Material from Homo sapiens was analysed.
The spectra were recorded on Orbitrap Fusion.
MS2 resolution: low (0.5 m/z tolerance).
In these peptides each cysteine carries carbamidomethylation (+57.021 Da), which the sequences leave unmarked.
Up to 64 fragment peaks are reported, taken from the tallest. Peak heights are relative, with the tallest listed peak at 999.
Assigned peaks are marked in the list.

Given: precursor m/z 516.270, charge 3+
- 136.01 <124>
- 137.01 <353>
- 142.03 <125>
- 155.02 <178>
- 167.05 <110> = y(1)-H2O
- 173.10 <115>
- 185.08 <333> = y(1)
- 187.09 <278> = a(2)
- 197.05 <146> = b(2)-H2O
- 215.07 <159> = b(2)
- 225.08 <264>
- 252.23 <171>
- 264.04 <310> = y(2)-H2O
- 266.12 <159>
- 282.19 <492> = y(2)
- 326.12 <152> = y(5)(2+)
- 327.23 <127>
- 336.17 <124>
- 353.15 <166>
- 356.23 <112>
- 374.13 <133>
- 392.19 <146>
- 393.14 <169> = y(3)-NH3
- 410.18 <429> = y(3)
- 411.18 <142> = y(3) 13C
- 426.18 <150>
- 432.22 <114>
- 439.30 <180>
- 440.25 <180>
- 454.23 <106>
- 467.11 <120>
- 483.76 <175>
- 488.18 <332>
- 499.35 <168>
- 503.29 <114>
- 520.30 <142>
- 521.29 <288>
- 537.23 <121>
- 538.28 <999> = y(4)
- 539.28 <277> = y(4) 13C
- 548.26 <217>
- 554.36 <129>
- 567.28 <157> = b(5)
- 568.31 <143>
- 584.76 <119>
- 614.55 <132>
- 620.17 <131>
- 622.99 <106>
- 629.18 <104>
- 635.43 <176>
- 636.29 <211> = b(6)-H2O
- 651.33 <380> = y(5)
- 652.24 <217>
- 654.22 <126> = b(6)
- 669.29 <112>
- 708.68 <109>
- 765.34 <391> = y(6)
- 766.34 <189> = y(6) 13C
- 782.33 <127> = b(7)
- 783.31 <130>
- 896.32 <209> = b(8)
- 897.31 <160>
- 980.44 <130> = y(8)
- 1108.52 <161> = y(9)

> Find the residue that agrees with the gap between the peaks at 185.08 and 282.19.
The spacing of 97.11 matches proline (P), whose residue mass is 97.05.

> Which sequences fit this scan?
LTSHQSQNLQQPR[Label:13C(6)15N(4)] [99%]

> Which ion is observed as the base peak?
That's y(4) at m/z 538.28, in other words the last 4 residues (QQPR), charge 1+.